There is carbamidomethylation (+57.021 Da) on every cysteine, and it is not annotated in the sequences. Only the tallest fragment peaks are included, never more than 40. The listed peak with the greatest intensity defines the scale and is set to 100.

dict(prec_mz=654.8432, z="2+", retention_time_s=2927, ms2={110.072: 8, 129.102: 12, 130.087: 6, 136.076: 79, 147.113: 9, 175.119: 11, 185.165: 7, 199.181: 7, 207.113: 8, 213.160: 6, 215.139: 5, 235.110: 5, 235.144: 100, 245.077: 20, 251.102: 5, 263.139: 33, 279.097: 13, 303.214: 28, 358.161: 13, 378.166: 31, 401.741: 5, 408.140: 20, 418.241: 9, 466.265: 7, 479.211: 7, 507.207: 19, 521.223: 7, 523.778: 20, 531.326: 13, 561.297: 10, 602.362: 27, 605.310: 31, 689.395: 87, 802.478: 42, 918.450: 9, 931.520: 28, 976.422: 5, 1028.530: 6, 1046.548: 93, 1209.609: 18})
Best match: VYDELSALDRK (99%)
Monoisotopic mass: 1307.6721 Da
Matched intensity: 91%
Cleavages seen: 10 of 10
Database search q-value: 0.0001
Measured neutral mass: 1307.672 Da
Residues the ladder does not order: none
Ions assigned: y1-18 (129.102), y1-17 (130.087), imm Y (136.076), y1 (147.113), a2 (235.144), DE internal (245.077), YD-28 internal (251.102), b2 (263.139), YD internal (279.097), y2 (303.214), DEL internal (358.161), b3 (378.166), y7(2+) (401.741), YDE internal (408.140), y3 (418.241), y8(2+) (466.265), a4 (479.211), b4 (507.207), YDEL internal (521.223), y9(2+) (523.778), y4 (531.326), y5 (602.362), y10(2+) (605.310), y6 (689.395), y7 (802.478), y8 (931.520), y9-18 (1028.530), y9 (1046.548), y10 (1209.609)

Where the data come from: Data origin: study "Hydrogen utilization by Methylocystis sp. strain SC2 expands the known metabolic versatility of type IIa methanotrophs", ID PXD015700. Source species: Methylocystis hydrogenophila. Sample details: strain: SC2; material: cells. The enzyme used for digestion was trypsin. Tandem mass spectra were obtained on Q Exactive.